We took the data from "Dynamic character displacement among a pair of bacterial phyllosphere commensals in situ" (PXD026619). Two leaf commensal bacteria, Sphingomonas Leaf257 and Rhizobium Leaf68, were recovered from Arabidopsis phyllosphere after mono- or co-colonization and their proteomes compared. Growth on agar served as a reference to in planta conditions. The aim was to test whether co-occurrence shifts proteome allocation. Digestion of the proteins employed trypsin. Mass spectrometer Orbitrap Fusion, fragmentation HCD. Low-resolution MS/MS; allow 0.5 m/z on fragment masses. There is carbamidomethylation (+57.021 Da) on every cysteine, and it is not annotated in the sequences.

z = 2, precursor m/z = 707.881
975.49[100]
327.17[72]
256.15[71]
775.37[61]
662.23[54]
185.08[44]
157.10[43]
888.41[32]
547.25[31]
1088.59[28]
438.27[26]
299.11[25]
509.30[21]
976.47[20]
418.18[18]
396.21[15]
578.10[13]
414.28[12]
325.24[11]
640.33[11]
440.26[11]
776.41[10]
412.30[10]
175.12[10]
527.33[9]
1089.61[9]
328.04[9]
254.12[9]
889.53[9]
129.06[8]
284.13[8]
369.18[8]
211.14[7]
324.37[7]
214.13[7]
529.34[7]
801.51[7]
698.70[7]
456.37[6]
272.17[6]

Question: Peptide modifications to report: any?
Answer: Nope.

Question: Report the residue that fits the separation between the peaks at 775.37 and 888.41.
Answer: Difference 113.04, in line with leucine or isoleucine (L/I) (residue mass 113.08).

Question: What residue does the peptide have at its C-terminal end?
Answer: Arginine, symbol R.

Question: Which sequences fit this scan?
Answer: AIAAISLIDEGGER - firm

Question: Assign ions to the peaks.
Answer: {"y9": 975.49, "b4": 327.17, "b3": 256.15, "y7": 775.37, "y6": 662.23, "b2": 185.08, "a2 or y1-H2O": 157.10, "y8": 888.41, "y5": 547.25, "y10": 1088.59, "a4": 299.11, "b6-H2O": 509.30, "y9 M+1": 976.47, "y4": 418.18, "b7": 640.33, "b5": 440.26, "y7 M+1": 776.41, "a5": 412.30, "y1": 175.12, "b6": 527.33, "y10 M+1": 1089.61, "y8 M+1": 889.53, "y5-H2O": 529.34}

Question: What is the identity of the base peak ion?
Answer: You are looking at y9 at m/z 975.49, which corresponds to the last 9 residues (SLIDEGGER), charge 1+.